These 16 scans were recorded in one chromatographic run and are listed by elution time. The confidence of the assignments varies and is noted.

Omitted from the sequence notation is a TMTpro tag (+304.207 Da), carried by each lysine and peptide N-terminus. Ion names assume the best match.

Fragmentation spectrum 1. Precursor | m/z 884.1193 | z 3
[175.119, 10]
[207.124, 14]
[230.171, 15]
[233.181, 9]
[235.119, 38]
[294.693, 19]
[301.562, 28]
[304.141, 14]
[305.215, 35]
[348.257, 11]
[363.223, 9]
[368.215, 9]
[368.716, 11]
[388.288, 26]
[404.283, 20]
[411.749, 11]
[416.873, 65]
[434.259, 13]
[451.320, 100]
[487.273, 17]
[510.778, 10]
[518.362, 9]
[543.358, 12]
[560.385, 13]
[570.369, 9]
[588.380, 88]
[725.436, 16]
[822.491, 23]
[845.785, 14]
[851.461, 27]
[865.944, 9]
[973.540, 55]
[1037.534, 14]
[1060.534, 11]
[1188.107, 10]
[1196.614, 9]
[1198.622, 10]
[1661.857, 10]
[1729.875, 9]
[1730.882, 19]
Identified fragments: y1 +K = 451.320; y2 +H = 588.380; y2++ = 294.693; y3 +H = 725.436; y3++ = 363.223; y4 +P = 822.491; y4++ = 411.749; b1 +V = 404.283; b2 +R = 560.385; b6 = 973.540; b6++ = 487.273; y2-H2O = 570.369; b2-NH3 = 543.358; b14-H3PO4 = 1729.875; int(PH-CO) = 207.124; int(PH) = 235.119; intact tag = 305.215; b14-H3PO4 M+1 = 1730.882
Proposed sequence: VRPNSDLSNSTGQS(ph)PHHK via the M+1 peak [weak, 50%]; else VRPNSDLS(ph)NSTGQSPHHK via the M+1 peak [very weak, 15%]; else VRPNSDLSNST(ph)GQSPHHK via the M+1 peak [very weak, 10%]; else VRPNSDLSNS(ph)TGQSPHHK via the M+1 peak [very weak, 10%]
Taxon: Mus musculus

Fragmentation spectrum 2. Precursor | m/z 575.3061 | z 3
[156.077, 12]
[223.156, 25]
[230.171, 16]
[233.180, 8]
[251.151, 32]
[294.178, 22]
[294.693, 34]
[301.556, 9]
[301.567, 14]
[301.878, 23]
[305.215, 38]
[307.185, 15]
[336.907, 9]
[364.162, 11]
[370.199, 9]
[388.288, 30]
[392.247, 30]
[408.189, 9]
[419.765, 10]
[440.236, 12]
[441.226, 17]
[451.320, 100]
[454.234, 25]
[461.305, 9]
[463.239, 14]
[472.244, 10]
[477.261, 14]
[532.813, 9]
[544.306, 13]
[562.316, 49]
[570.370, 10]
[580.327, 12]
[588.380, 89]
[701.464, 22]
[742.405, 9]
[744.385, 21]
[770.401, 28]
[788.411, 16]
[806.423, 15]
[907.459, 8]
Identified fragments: y1 +K = 451.320; y2 +H = 588.380; y2++ = 294.693; y3 +L = 701.464; y4++ +H = 419.765; y6++ +PE = 532.813; b1 +S = 392.247; y2-H2O = 570.370; b3-H3PO4 = 562.316; b5-H3PO4 = 788.411; b6-H3PO4++ = 463.239; int(HL-CO) = 223.156; int(HL) = 251.151; int(PEH) = 364.162; intact tag = 305.215
Proposed sequence: STS(ph)PEHLHK [moderate, 80%]; else ST(ph)SPEHLHK [very weak, 15%]
Taxon: Mus musculus

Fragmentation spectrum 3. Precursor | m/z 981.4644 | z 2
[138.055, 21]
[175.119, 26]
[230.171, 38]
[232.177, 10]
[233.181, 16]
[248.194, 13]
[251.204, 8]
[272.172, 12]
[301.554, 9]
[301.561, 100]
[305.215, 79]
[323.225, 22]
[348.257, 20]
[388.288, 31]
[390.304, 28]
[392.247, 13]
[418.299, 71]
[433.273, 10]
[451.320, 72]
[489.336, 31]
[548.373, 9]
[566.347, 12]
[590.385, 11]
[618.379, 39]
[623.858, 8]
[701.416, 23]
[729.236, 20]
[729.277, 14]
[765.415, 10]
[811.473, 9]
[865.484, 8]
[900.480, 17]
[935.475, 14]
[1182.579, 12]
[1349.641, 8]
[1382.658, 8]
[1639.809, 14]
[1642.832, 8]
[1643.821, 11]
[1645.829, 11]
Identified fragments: y1 +K = 451.320; y2 +D = 566.347; b1 +L = 418.299; b2 +A = 489.336; b3 +E = 618.379; b4 +M(ox) = 765.415; y7-H3PO4 = 935.475; b4-CH4SO = 701.416; a1 = 390.304; a3 = 590.385; intact tag = 305.215
Proposed sequence: LAEM(ox)YGGGES(ph)DK via the M+1 peak [moderate, 80%]; else LAEM(ox)Y(ph)GGGESDK via the M+1 peak [very weak, 5%]
Taxon: Mus musculus

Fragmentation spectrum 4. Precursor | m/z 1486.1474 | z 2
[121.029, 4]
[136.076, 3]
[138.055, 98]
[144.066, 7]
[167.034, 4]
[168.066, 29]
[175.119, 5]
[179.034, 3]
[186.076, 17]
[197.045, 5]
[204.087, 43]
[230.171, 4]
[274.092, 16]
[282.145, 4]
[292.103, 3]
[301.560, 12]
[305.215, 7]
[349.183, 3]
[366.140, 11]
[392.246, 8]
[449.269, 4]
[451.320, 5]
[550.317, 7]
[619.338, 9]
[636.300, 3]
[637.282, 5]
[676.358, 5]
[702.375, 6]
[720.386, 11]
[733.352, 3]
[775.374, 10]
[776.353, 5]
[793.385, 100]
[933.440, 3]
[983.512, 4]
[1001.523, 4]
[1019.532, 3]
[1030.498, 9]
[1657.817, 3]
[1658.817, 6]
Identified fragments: y1 +R = 175.119; b2 +GS = 449.269; b6 = 933.440; b7 +P = 1030.498; intact tag = 305.215
Proposed sequence: GSGFT(ph)VPGGTEELPEEEGGGGSS(ph)GRR via the M+1 peak [very weak, 20%]; else GSGFT(ph)VPGGTEELPEEEGGGGS(ph)SGRR via the M+1 peak [very weak, 20%]; else GSGFT(ph)VPGGT(ph)EELPEEEGGGGSSGRR via the M+1 peak [very weak, 10%]

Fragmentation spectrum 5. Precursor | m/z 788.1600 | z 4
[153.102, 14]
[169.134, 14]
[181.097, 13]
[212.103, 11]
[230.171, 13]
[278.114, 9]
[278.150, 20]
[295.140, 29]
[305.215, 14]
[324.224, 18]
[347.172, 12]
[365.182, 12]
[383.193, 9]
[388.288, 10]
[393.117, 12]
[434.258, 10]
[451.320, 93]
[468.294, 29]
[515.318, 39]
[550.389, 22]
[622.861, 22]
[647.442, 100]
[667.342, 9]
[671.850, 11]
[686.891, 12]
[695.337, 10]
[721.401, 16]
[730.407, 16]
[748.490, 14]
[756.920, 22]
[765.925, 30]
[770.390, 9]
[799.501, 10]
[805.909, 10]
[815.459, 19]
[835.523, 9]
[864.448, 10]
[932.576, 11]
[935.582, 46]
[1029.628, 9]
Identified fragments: y1 +K = 451.320; y2 +V = 550.389; y3 +P = 647.442; y3++ = 324.224; y4 +T = 748.490; y5 +S = 835.523; y6 +P = 932.576; y7 +P = 1029.628; y7++ = 515.318; b1 +E = 434.258; b6++ = 671.850; b10++ = 864.448; b3-H3PO4 = 935.582; b3-H3PO4++ = 468.294; b6-H3PO4++ = 622.861; b7-H3PO4++ = 686.891; b8-H3PO4++ = 730.407; b8-H2O++ = 770.390; b9-H3PO4++ = 765.925; b9-H2O++ = 805.909; b10-H3PO4++ = 815.459; int(PN) = 212.103; int(PPST) = 383.193; int(PNT(ph)) = 393.117; intact tag = 305.215
Proposed sequence: EKS(ph)PPDQSAVPNT(ph)PPSTPVK via the M+1 peak [very strong, 99%]
Formula: C114[13C]21H223N27[15N]6O47P2
Intensity explained: 73%
Taxon: Mus musculus
Order not fixed by the main ion series: K2-D6, Q7-V10, P11-T13

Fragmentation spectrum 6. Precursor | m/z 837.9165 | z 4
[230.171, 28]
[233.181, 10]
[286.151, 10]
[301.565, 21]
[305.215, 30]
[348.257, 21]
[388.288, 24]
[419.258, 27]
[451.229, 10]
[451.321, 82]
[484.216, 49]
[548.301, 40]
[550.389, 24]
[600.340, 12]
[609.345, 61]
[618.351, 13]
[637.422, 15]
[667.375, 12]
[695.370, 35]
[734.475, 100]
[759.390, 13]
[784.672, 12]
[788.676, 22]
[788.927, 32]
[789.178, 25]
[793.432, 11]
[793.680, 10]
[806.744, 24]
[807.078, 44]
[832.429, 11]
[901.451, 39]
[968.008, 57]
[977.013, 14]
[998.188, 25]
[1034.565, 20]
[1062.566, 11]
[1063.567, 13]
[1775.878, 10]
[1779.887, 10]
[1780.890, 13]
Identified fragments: y1 +K = 451.321; y2 +V = 550.389; y3 +S = 637.422; y4 +P = 734.475; b1 +N = 419.258; b2 +E = 548.301; b3 +F = 695.370; b4 +H = 832.429; y8-H3PO4++ = 609.345; b5-H3PO4 = 901.451; b5-H3PO4++ = 451.229; b15-H3PO4++ = 968.008; a3 = 667.375; int(ER) = 286.151; intact tag = 305.215
Proposed sequence: NEFHS(ph)PIGLTRPSPDERES(ph)PSVK via the M+1 peak [strong, 85%]
Formula: C127[13C]14H227N35[15N]4O50P2
Intensity explained: 53%
Taxon: Mus musculus
Order not fixed by the main ion series: S5-S19

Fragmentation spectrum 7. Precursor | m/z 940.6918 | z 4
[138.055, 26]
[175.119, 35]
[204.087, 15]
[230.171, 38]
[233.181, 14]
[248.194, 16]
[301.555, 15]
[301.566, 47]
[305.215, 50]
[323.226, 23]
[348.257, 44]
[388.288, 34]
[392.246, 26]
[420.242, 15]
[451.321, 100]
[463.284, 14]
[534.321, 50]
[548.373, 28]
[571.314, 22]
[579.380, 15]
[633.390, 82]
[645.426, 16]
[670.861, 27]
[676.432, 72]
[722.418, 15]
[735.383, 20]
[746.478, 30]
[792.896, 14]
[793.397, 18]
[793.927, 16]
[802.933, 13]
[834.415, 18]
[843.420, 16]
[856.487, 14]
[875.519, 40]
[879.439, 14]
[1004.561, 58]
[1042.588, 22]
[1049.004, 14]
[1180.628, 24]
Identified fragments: y1 +K = 451.321; y2 +Q = 579.380; y3 +P = 676.432; b1 +S = 392.246; b2 +A = 463.284; b3 +A = 534.321; b4 +V = 633.390; b5 +L = 746.478; b6 +E = 875.519; b7 +E = 1004.561; b8++ +H = 571.314; b10++ +AQ = 670.861; b11++ +E = 735.383; b12++ +D = 792.896; y7-H3PO4 = 1042.588; b13-H3PO4++ = 834.415; b17-H3PO4++ = 1049.004; intact tag = 305.215; b12++ M+1 = 793.397
Proposed sequence: SAAVLEEHAQEDT(ph)AQETHLSSPAES(ph)PQK via the M+1 peak [weak, 60%]; else SAAVLEEHAQEDTAQETHLSS(ph)PAES(ph)PQK via the M+1 peak [very weak, 20%]; else SAAVLEEHAQEDTAQET(ph)HLSSPAES(ph)PQK via the M+1 peak [very weak, 10%]; else SAAVLEEHAQEDTAQETHLS(ph)SPAES(ph)PQK via the M+1 peak [very weak, 5%]
Taxon: Mus musculus

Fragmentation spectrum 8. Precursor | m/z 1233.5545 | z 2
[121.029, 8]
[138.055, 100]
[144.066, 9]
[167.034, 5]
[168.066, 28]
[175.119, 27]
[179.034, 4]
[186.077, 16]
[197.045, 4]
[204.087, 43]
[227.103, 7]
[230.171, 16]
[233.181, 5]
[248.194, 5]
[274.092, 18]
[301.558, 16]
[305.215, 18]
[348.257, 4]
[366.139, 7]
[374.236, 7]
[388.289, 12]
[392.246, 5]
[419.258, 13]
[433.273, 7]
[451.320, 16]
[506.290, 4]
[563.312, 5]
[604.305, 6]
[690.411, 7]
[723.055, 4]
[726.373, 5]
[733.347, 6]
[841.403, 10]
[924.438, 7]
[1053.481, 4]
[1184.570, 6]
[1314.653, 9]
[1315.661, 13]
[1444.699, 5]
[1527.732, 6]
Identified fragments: y1 +R = 175.119; y5 = 604.305; y6 +E = 733.347; y11 = 1314.653; b1 +N = 419.258; b2 +S = 506.290; b3 +G = 563.312; b4 +Y = 726.373; b5 +D = 841.403; b6-H3PO4 = 924.438; b7-H3PO4 = 1053.481; intact tag = 305.215; y11 M+1 = 1315.661
Proposed sequence: NSGYDT(ph)EPEIIEETNVDR via the M+1 peak [very strong, 99%]
Formula: C94[13C]7H159N24[15N]2O43P
Intensity explained: 26%
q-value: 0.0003
Order not fixed by the main ion series: T6-E7, P8-E12, T14-D17

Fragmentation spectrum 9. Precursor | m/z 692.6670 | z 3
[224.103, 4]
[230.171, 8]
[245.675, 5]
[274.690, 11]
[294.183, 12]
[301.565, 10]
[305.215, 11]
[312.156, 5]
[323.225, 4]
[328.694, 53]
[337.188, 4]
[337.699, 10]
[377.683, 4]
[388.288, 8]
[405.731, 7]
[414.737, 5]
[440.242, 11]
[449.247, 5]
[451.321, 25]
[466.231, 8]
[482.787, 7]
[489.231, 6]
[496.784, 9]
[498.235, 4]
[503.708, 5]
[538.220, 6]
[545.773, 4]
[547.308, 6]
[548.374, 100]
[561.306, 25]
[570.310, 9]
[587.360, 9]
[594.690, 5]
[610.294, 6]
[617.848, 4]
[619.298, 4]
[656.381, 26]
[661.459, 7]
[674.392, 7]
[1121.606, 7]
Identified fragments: y1 +K = 451.321; y2 +P = 548.374; y2++ = 274.690; y3 +I = 661.459; b6++ = 503.708; b3-H3PO4 = 587.360; b3-H3PO4++ = 294.183; b4-H3PO4++ = 377.683; b7-H3PO4++ = 538.220; intact tag = 305.215
Proposed sequence: RGS(ph)S(ph)PGS(ph)LEIPK [moderate, 80%]

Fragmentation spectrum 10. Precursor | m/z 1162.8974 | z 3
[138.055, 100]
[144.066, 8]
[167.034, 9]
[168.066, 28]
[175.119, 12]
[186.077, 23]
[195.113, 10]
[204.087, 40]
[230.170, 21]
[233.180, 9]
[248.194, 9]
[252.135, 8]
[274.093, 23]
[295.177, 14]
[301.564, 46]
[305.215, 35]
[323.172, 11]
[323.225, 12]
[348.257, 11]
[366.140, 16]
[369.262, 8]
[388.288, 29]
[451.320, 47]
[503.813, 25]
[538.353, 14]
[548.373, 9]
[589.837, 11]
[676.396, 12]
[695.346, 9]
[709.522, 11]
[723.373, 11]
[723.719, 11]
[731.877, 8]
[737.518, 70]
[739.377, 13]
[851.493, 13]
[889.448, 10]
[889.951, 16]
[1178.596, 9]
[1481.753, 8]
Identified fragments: y1 +K = 451.320; y2 +S = 538.353; b1 +K = 737.518; b1++ = 369.262; b4++ +PGD = 503.813; b6++ +GD = 589.837; b11++ = 889.448; y13-H3PO4++ = 731.877; a1 = 709.522; int(PPG) = 252.135; intact tag = 305.215; b11++ M+1 = 889.951
Proposed sequence: KPGDGDSFYSDFPPGGSTNSASS(ph)SK via the M+2 peak [very weak, 25%]; else KPGDGDSFYSDFPPGGSTNSAS(ph)SSK via the M+2 peak [very weak, 20%]; else KPGDGDSFYSDFPPGGSTNS(ph)ASSSK via the M+2 peak [very weak, 20%]; else KPGDGDSFYSDFPPGGS(ph)TNSASSSK via the M+2 peak [very weak, 10%]

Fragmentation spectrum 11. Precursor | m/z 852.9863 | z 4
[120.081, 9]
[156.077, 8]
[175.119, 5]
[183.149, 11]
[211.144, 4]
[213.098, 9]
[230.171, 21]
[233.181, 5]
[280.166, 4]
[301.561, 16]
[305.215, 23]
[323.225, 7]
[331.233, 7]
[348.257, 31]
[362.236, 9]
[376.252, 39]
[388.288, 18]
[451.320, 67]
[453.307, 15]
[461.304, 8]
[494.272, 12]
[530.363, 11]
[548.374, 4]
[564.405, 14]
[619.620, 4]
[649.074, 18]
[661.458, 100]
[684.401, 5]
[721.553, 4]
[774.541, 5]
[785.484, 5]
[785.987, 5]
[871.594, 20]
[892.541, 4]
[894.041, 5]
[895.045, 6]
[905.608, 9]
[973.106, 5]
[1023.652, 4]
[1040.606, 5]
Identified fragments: y1 +K = 451.320; y2 +L = 564.405; y3 +P = 661.458; y3++ = 331.233; y4 +L = 774.541; y5 +P = 871.594; b1 +A = 376.252; b3 +PK = 905.608; b3++ = 453.307; b10-H3PO4++ = 973.106; a1 = 348.257; int(PL-CO) = 183.149; int(PL) = 211.144; int(PK) = 530.363; intact tag = 305.215
Proposed sequence: APKPVEQKAT(ph)PETS(ph)PLPLK via the M+1 peak [moderate, 80%]; else APKPVEQKAT(ph)PET(ph)SPLPLK via the M+1 peak [very weak, 15%]
Taxon: Mus musculus

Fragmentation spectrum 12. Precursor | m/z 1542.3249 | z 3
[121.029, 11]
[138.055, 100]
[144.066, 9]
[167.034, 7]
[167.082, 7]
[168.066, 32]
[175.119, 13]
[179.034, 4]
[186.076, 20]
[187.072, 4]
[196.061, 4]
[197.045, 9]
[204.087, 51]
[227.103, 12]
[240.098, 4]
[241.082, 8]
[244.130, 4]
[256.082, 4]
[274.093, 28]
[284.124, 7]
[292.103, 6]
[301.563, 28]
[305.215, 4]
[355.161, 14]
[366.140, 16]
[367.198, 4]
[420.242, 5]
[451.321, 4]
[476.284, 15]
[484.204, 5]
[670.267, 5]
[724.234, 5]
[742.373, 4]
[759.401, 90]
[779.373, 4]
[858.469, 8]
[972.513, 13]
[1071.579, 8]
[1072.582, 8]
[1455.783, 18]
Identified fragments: y1 +R = 175.119; y4 +STL = 476.284; y7 +PGE = 759.401; y8 +V = 858.469; y9 +N = 972.513; y10 +V = 1071.579; y14 = 1455.783; b1 +D = 420.242; b4 +ETE = 779.373; y7-NH3 = 742.373; int(GEP) = 284.124; int(PEQ) = 355.161; int(PEQE) = 484.204; int(PEQEGE) = 670.267; intact tag = 305.215; y10 M+1 = 1072.582
Proposed sequence: DETEY(ph)EYS(ph)GSEEEEEEVPEQEGEPSSIVNVPGESTLR via the M+2 peak [very weak, 20%]; else DETEY(ph)EYSGS(ph)EEEEEEVPEQEGEPSSIVNVPGESTLR via the M+2 peak [very weak, 15%]; else DETEYEY(ph)SGS(ph)EEEEEEVPEQEGEPSSIVNVPGESTLR via the M+2 peak [very weak, 15%]; else DETEYEY(ph)S(ph)GSEEEEEEVPEQEGEPSSIVNVPGESTLR via the M+2 peak [very weak, 15%]

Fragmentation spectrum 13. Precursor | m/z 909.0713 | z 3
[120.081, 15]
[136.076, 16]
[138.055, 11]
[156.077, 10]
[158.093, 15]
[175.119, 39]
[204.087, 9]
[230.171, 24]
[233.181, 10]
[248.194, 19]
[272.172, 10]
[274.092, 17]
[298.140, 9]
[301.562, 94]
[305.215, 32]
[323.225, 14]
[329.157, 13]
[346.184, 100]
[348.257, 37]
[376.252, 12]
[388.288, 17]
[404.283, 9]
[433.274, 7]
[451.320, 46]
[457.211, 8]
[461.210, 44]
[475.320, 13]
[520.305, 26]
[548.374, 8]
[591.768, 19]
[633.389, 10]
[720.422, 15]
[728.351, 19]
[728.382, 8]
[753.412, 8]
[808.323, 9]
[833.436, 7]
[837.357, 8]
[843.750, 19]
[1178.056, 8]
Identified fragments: y1 +R = 175.119; y3 +GN = 346.184; y4 +D = 461.210; b1 +A = 376.252; b2 +G = 433.274; b3 +S = 520.305; b4 +I = 633.389; b5 +S = 720.422; y1-NH3 = 158.093; y3-NH3 = 329.157; y7-H3PO4 = 808.323; y10-H3PO4++ = 591.768; a1 = 348.257; Imm-F = 120.081; Imm-Y = 136.076; intact tag = 305.215
Proposed sequence: AGSIST(ph)LDSLDFARYS(ph)DDGNR via the M+1 peak [moderate, 65%]; else AGSISTLDS(ph)LDFARYS(ph)DDGNR via the M+1 peak [very weak, 25%]; else AGSIS(ph)TLDSLDFARYS(ph)DDGNR via the M+1 peak [very weak, 5%]
Taxon: Mus musculus

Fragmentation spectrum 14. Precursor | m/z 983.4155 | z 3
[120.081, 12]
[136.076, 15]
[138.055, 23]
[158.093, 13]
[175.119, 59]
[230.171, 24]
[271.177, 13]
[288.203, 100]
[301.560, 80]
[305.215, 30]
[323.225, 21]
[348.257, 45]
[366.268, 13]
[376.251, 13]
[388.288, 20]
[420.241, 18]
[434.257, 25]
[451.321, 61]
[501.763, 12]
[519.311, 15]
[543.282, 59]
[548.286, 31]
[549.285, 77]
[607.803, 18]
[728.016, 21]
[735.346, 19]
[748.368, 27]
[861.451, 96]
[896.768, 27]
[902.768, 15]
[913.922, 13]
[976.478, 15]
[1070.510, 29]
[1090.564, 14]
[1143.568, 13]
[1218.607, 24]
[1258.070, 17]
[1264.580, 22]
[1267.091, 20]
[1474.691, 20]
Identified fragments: y1 +R = 175.119; y2 +L = 288.203; y4 +ME = 548.286; y6 +AE = 748.368; y7 +L = 861.451; y8 +D = 976.478; y10 +EI = 1218.607; b1 +E = 434.257; b2 +D = 549.285; y1-NH3 = 158.093; y2-NH3 = 271.177; b6-H3PO4++ = 501.763; intact tag = 305.215
Proposed sequence: EDIS(ph)RDT(ph)EGM(ox)DEIDLAEMELR via the M+1 peak [very strong, 99%]
Formula: C107[13C]7H190N28[15N]2O52P2S2
Intensity explained: 44%
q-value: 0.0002
Taxon: Mus musculus
Order not fixed by the main ion series: I3-D11, E12-I13, A16-E17, M18-E19

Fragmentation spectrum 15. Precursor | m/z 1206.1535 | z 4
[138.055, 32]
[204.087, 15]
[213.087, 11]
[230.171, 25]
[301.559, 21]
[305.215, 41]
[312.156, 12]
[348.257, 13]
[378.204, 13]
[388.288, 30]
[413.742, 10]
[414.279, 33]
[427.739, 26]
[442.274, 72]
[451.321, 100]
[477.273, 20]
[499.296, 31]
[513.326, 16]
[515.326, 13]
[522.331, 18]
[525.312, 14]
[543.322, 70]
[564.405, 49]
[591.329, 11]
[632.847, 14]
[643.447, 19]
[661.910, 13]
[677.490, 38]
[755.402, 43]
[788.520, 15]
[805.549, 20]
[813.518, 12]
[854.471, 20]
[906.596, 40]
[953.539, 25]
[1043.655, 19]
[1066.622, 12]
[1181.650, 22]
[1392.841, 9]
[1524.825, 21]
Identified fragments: y1 +K = 451.321; y2 +L = 564.405; y3 +L = 677.490; y4 +Q = 805.549; y5 +T = 906.596; y6 +H = 1043.655; y6++ = 522.331; b1 +H = 442.274; b2 +T = 543.322; b4 +PD = 755.402; b4++ = 378.204; b5 +V = 854.471; b5++ = 427.739; b6 +V = 953.539; b6++ = 477.273; b7 +L = 1066.622; b8 +D = 1181.650; b8++ = 591.329; b11 +TLE = 1524.825; y4-NH3 = 788.520; y6-H2O++ = 513.326; y9-H3PO4++ = 661.910; b2-H2O = 525.312; b9-H2O++ = 632.847; a1 = 414.279; a2 = 515.326; int(PD) = 213.087; int(PDV) = 312.156; int(PLK) = 643.447; intact tag = 305.215
Proposed sequence: HTPDVVLDTLEPLKTS(ph)PVVAPTSEPSS(ph)PLHTQLLK via the M+2 peak [very weak, 30%]; else HTPDVVLDTLEPLKTSPVVAPTSEPS(ph)S(ph)PLHTQLLK via the M+2 peak [very weak, 15%]; else HTPDVVLDTLEPLKTSPVVAPTS(ph)EPSS(ph)PLHTQLLK via the M+2 peak [very weak, 10%]; else HTPDVVLDTLEPLKT(ph)SPVVAPTSEPSS(ph)PLHTQLLK via the M+2 peak [very weak, 5%]

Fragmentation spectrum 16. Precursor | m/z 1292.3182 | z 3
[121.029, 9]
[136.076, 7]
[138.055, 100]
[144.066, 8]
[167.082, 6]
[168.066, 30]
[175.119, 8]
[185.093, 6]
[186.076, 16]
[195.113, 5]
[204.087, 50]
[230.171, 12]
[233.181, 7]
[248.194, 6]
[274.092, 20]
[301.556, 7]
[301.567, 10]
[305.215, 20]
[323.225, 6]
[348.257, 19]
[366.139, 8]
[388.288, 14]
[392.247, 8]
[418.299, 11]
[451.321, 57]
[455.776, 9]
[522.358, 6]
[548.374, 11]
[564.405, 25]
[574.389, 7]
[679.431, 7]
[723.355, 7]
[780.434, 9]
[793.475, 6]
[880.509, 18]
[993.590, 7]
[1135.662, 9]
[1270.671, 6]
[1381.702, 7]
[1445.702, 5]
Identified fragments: y1 +K = 451.321; y2 +L = 564.405; y3 +D = 679.431; y4 +N = 793.475; y5 +S = 880.509; y6 +I = 993.590; y8 +AA = 1135.662; b4-H2O = 780.434; b11-H3PO4 = 1445.702; b11-H3PO4++ = 723.355; Imm-Y = 136.076; intact tag = 305.215
Proposed sequence: RSYSSSSGS(ph)LM(ox)PSLENLDLSQVAAISNDLK via the M+1 peak [very weak, 15%]; else RSYS(ph)SSSGSLM(ox)PSLENLDLSQVAAISNDLK via the M+1 peak [very weak, 15%]; else RSYSSSS(ph)GSLM(ox)PSLENLDLSQVAAISNDLK via the M+1 peak [very weak, 15%]; else RS(ph)YSSSSGSLM(ox)PSLENLDLSQVAAISNDLK via the M+1 peak [very weak, 10%]

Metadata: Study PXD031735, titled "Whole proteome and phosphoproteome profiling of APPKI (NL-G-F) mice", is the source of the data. Sampled organism(s): Mus musculus. Conditions of this sample: material: brain. Protease: trypsin. Mass spectrometer Q Exactive HF, fragmentation HCD.